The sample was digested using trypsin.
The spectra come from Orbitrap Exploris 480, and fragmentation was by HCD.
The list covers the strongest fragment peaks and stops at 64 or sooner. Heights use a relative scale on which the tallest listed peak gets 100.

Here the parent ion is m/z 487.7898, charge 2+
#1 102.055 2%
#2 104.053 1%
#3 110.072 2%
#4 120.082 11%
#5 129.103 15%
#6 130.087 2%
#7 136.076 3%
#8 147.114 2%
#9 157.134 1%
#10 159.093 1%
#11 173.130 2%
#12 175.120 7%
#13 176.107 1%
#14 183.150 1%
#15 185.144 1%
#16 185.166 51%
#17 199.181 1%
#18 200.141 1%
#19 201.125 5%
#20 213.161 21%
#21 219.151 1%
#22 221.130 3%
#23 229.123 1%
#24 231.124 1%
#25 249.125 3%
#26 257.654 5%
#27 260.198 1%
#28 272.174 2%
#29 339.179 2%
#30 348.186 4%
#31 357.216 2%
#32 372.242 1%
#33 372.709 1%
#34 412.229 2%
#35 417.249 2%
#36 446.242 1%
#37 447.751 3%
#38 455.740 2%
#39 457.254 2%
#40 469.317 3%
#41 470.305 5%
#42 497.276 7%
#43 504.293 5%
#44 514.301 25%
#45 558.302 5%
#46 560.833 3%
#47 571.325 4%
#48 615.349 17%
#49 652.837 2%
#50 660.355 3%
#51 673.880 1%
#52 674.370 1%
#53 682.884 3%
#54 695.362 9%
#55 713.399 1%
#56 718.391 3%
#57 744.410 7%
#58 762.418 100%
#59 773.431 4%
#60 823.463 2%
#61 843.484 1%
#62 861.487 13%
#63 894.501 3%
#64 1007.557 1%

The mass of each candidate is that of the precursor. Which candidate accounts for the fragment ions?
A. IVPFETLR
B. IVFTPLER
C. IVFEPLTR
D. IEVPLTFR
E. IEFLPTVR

Select B (IVFTPLER). Compare the matched b and y ions: 4 for A, 8 for B, 5 for C, 2 for D and 2 for E.

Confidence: 99%
Ion assignments:
y1	175.12
y3	417.25
y4	514.30
y4(2+)	257.65
y5	615.35
y6	762.42
y7	861.49
b2	213.16
y4-17	497.28
y6-18	744.41
y6-18(2+)	372.71
y7-18	843.48
a2	185.17
int FT-28	221.13
int FT	249.13
imm. E	102.06
imm. F	120.08
Apparently also in the isolation window: IKDILNELLAKHTGQPR, 4+, precursor 487.29. Ions: y2 272.17, b3 357.22, y4 457.25, y5 558.30, y6 695.36, y7 823.46, y8 894.50